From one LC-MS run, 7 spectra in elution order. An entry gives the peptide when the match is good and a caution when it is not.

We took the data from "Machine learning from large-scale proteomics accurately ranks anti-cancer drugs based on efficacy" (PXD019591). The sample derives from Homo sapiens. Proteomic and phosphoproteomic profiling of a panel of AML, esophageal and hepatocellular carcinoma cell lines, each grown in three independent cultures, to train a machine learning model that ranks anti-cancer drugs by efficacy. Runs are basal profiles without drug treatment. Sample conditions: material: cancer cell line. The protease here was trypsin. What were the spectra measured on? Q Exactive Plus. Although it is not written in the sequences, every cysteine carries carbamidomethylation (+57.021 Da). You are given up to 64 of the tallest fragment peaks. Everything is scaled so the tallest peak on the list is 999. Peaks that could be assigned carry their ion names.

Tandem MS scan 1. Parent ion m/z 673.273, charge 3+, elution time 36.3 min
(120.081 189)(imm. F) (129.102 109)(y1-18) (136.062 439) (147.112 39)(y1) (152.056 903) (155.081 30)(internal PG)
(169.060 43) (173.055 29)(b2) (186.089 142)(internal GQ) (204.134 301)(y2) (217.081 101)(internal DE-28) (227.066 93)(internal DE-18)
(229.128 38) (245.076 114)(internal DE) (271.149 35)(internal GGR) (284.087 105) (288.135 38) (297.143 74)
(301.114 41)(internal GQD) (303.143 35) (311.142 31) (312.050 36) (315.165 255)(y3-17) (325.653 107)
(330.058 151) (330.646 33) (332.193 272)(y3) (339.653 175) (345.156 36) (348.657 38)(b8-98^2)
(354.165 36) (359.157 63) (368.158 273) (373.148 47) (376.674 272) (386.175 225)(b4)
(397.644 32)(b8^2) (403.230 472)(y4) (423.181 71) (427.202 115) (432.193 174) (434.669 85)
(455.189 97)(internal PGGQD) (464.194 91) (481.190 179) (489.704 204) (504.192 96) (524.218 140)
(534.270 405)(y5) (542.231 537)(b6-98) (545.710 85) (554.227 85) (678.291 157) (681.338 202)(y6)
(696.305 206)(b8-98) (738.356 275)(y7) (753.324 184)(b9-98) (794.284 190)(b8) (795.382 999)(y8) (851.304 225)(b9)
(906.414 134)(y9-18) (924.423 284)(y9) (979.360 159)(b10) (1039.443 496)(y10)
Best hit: DGGRSS(+79.97)PGGQDEGGFMAQGK
Est. probability: 80%
Could also be: DGGRS(+79.97)SPGGQDEGGFMAQGK (20%)
Protein match: Paxillin (PXN, P49023)
Neutral mass: 2016.797 Da

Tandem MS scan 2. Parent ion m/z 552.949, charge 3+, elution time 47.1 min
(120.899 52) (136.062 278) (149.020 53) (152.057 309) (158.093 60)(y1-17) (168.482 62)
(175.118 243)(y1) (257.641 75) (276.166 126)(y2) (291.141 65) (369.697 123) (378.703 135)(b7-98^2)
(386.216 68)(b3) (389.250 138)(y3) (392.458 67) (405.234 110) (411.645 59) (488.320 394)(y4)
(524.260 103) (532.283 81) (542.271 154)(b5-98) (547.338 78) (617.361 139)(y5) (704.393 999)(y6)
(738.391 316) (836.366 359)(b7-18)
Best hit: RTQSS(+79.97)LTVSEVLTR
Est. probability: 45%
Could also be: RTQS(+79.97)SLTVSEVLTR (45%)
Protein match: Leucine zipper protein 1 (LUZP1, Q86V48)
Neutral mass: 1655.825 Da

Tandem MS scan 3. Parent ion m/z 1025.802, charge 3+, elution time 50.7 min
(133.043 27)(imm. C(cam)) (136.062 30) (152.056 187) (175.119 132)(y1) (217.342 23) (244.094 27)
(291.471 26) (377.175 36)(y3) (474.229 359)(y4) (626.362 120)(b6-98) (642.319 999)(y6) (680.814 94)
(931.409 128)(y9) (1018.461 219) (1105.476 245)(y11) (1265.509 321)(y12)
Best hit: VTSLRS(+79.97)PGASVSSSLTSLCSSSSDPAPSDR
Est. probability: 50%
Could also be: VTS(+79.97)LRSPGASVSSSLTSLCSSSSDPAPSDR (10%); VT(+79.97)SLRSPGASVSSSLTSLCSSSSDPAPSDR (5%)
Neutral mass: 3074.384 Da

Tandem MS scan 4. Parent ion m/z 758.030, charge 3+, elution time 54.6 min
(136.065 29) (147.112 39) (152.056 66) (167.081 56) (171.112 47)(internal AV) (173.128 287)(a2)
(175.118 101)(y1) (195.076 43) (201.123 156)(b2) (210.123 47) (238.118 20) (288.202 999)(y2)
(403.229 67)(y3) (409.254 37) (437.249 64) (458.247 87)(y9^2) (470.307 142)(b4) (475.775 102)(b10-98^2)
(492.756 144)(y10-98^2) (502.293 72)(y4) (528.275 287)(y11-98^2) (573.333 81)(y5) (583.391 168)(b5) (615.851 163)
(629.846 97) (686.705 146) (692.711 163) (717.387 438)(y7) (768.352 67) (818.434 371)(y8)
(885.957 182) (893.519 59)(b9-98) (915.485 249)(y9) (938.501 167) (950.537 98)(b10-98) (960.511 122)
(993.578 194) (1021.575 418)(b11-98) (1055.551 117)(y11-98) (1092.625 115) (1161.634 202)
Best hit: TVIRLPS(+79.97)GSGAAS(+79.97)PTGSAVDIR
Est. probability: 50%
Could also be: TVIRLPSGS(+79.97)GAAS(+79.97)PTGSAVDIR (50%)
Protein match: Neuroblast differentiation-associated protein AHNAK (AHNAK, Q09666)
Neutral mass: 2271.068 Da

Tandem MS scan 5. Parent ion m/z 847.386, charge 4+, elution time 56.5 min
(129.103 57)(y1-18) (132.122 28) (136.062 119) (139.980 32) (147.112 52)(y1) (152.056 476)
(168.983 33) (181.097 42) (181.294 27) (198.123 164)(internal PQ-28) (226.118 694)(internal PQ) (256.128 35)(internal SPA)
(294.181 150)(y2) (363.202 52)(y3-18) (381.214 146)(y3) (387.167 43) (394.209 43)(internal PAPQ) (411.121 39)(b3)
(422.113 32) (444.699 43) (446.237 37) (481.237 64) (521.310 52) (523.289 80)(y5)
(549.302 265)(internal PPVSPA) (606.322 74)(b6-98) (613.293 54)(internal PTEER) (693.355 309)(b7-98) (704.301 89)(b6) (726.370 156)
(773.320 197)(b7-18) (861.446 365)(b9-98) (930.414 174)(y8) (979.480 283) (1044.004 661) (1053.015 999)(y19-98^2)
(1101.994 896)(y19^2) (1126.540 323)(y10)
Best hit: TQT(+79.97)PPVSPAPQPTEERLPSS(+79.97)PVYEDAASFK
Est. probability: 50%
Could also be: T(+79.97)QTPPVSPAPQPTEERLPSS(+79.97)PVYEDAASFK (20%); TQT(+79.97)PPVSPAPQPTEERLPS(+79.97)SPVYEDAASFK (10%)
Neutral mass: 3385.515 Da

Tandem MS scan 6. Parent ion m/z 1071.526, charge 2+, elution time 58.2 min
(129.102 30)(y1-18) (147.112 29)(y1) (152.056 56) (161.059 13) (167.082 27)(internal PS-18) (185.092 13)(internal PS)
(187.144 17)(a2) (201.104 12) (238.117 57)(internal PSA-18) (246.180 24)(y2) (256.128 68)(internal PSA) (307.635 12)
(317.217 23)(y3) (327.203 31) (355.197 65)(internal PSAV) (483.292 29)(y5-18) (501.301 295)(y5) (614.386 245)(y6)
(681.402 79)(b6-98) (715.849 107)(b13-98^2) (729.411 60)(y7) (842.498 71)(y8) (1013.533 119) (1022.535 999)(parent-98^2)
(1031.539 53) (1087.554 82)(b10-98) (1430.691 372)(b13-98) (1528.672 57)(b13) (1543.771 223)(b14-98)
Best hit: TLQRLS(+79.97)SGFDDIDLPSAVK
Est. probability: 60%
Could also be: TLQRLSS(+79.97)GFDDIDLPSAVK (20%); T(+79.97)LQRLSSGFDDIDLPSAVK (20%)
Protein match: Plakophilin-3 (PKP3, Q9Y446)
Neutral mass: 2141.037 Da

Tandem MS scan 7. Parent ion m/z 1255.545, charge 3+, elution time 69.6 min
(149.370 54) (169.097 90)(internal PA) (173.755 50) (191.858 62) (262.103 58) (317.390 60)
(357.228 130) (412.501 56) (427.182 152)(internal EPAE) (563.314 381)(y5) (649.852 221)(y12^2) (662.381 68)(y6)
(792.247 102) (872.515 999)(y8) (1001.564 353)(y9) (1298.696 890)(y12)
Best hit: LIS(+79.97)DFEDTDGEGGAYTDNELDEPAEEPLVSSITR
Est. probability: 20%
Could also be: LISDFEDTDGEGGAY(+79.97)TDNELDEPAEEPLVSSITR (15%); LISDFEDT(+79.97)DGEGGAYTDNELDEPAEEPLVSSITR (10%); LISDFEDTDGEGGAYT(+79.97)DNELDEPAEEPLVSSITR (10%)
Neutral mass: 3763.613 Da